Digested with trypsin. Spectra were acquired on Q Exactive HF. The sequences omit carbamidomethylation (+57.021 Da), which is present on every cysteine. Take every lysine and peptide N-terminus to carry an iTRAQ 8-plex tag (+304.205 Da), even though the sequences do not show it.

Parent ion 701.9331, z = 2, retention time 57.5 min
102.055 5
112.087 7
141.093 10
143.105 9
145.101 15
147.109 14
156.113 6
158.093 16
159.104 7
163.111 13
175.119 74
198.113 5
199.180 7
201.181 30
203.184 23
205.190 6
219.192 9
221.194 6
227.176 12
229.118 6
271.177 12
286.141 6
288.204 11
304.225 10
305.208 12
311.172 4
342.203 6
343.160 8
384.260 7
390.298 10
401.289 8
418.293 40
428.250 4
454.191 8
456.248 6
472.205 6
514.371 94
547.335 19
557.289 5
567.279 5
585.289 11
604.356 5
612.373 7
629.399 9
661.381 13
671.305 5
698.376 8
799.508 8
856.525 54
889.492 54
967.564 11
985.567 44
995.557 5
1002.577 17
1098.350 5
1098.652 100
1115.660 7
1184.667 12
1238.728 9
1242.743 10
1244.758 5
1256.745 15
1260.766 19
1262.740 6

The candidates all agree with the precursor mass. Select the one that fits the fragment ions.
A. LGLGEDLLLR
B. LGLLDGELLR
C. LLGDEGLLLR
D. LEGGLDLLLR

Best fit: D

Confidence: high, 99%
Fragment annotation:
y(4) 514.371
y(1) 175.119
y(8) 856.525
b(6) 889.492
y(9) 985.567
b(1) 418.293
b(2) 547.335
b(7) 1002.577
y(1)-NH3 158.093
b(4) 661.381
y(2)-NH3 271.177
int LL 227.176
y(9)-H2O 967.564
y(2) 288.204
a(1) 390.298
y(5) 629.399
y(3) 401.289
y(7) 799.508
int GGLD 343.160
int LL-CO 199.180
y(3)-NH3 384.260
Imm-R-NH3 112.087
b(8) 1115.660
y(5)-NH3 612.373
int LDL 342.203
int LD 229.118
int GLD 286.141
b(3) 604.356
Imm-E 102.055